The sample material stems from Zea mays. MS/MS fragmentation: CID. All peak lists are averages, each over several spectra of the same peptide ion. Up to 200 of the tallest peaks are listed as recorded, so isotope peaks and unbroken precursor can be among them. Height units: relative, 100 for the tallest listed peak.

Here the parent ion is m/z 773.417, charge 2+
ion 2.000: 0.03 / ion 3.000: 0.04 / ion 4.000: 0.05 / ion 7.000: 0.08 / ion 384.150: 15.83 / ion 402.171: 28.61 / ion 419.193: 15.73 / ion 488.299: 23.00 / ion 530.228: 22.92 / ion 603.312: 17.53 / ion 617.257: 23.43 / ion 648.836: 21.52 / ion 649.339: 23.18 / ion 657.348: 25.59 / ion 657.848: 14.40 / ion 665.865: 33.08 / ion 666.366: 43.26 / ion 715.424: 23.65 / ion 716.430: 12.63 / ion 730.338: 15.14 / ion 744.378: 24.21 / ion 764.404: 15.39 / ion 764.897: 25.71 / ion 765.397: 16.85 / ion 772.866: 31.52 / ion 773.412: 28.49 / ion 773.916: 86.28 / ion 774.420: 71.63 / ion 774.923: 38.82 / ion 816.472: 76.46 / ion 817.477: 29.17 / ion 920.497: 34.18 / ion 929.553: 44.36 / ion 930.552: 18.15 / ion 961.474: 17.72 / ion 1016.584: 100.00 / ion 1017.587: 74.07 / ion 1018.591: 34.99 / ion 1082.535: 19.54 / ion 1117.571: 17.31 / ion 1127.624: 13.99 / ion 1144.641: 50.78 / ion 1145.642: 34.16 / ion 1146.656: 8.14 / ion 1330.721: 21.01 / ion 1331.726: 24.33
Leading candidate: SQWQSLTNLDIIK
Match probability: 99%
Mods: none
Formula: C69H112N18O22
Theoretical neutral mass: 1544.8199 Da
Residues the ladder does not order: S1-Q2, N8-L9, D10-K13
Assignments:
1016.584	y9
816.472	y7
1017.587	y9 M+1
1144.641	y10
929.553	y8
666.366	y11²⁺ M+1
1018.591	y9 M+2
1145.642	y10 M+1
665.865	y11²⁺
817.477	y7 M+1
402.171	b3
773.412	precursor²⁺
764.897	precursor-NH3²⁺
657.348	y11-NH3²⁺
1331.726	y11 M+1
715.424	y6
617.257	b5
488.299	y4
530.228	b4
1330.721	y11
930.552	y8 M+1
765.397	precursor-NH3²⁺ M+1
764.404	precursor-H2O²⁺
730.338	b6
657.848	y11-NH3²⁺ M+1
1127.624	y10-NH3
716.430	y6 M+1
1146.656	y10 M+2